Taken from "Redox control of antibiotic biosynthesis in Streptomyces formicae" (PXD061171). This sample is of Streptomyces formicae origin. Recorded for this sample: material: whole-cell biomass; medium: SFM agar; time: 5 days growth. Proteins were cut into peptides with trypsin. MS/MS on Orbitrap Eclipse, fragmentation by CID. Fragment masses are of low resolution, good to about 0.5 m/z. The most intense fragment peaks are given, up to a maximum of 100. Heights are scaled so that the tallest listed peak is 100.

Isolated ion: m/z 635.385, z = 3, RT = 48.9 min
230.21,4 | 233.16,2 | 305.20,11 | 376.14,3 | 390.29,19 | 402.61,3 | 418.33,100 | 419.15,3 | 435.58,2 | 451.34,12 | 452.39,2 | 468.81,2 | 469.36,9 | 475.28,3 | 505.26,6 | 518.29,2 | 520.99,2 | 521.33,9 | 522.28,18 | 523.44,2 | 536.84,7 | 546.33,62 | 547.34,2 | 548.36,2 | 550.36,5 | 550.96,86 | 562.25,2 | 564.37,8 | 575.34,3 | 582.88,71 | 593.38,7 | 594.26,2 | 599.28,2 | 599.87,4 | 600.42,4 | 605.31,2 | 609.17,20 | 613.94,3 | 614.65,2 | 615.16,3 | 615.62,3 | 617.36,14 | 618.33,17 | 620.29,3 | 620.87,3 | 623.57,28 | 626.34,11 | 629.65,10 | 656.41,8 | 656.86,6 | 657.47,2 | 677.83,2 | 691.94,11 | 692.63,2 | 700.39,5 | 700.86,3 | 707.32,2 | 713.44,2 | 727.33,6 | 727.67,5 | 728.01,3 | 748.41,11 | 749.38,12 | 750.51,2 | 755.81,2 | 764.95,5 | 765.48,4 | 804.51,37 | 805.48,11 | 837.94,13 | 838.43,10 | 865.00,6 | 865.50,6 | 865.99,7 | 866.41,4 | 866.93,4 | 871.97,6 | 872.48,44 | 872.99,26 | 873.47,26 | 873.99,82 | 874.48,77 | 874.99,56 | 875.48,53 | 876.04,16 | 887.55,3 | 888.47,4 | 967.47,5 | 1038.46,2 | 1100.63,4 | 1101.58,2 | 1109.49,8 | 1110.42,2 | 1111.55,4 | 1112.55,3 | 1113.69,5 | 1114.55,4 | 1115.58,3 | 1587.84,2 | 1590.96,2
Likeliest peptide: [TMTpro]-AEK[TMTpro]YPNAAK[TMTpro]
Posterior probability: 90%
Calculated monoisotopic mass: 1903.1349 Da
Intensity explained: 20%
Bonds covered: 8 of 8
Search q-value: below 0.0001
Taxon: Streptomyces formicae
Precursor neutral mass: 1903.133 Da
Matched peaks: y1+ +K[TMTpro] (451.34); y2+ +A (522.28); y3+ +A (593.38); y5+ +PN (804.51); y6+ +Y (967.47); y7++ +K[TMTpro] (700.39); y8++ +E (764.95); b1+ +[TMTpro]-A (376.14); b3++ +EK[TMTpro] (469.36); b4+ +Y (1100.63); b4++ (550.96); b5++ +P (599.28); b6++ +N (656.41); b7++ +A (691.94); b8++ +A (727.67); y3-H2O+ (575.34); precursor-H2O+++ (629.65); y1+ M+1 (452.39); y2+ M+1 (523.44); y3+ M+1 (594.26); y5+ M+1 (805.48); b4+ M+1 (1101.58)